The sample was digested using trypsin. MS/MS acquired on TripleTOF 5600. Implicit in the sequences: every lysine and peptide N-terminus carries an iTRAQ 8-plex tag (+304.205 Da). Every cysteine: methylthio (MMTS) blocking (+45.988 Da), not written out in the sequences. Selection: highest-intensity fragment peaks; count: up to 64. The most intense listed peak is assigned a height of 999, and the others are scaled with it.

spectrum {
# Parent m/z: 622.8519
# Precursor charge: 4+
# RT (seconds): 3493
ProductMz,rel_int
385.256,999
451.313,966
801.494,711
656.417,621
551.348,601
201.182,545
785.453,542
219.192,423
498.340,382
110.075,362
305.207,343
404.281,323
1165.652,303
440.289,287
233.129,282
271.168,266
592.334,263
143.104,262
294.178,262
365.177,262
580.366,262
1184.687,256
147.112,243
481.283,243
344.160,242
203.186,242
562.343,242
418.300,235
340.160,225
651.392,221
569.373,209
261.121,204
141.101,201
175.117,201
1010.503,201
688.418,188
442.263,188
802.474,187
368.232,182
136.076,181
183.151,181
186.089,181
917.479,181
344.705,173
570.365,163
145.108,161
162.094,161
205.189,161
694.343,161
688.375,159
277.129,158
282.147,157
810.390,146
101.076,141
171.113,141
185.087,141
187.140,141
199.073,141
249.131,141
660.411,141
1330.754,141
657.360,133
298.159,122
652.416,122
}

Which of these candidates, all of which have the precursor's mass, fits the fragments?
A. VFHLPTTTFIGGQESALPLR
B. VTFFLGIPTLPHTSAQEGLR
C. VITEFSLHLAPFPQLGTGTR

Select A (VFHLPTTTFIGGQESALPLR). Matched b and y ion counts: 11 for A, 2 for B and 2 for C.

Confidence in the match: high
Matched peaks:
ion	m/z
y_3	385.256
b_4	801.494
y_6	656.417
b_2	551.348
y_7	785.453
y_4	498.340
b_1	404.281
b_8-H2O++	592.334
y_5	569.373
y_1	175.117
b_3	688.418
y_3-NH3	368.232
b_3++	344.705
a_3	660.411
b_9-H2O	1330.754